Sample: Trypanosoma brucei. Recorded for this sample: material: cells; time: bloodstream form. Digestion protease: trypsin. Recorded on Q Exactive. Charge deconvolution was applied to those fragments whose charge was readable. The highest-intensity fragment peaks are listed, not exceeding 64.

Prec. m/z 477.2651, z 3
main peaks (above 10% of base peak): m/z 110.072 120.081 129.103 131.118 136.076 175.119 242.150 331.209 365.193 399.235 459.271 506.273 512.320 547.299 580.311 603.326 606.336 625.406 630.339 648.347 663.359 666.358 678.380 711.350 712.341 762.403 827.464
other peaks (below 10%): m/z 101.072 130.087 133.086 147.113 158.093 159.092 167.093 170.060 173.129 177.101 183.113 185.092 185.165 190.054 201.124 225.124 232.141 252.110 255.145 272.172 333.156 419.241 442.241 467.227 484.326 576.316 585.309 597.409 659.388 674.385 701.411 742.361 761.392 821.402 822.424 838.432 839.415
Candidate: RLEILSDPSFPR (0.99)
Mods: none; Chemical formula: C64H104N18O19; Precursor mass error: +0.7 ppm; Matched intensity: 39%; Bond coverage: 8 of 11; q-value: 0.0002; Measured neutral mass: 1428.773 Da; Order not shown by the fragments: R1-E3, S6-D7
Peaks accounted for:
imm. F 120.081
y1-NH3 158.093
y1 175.119
y2-NH3 255.145
y2 272.172
b3 399.235
y3 419.241
a4 484.326
y4 506.273
b4 512.320
a5 597.409
y5 603.326
b5 625.406
b7 827.464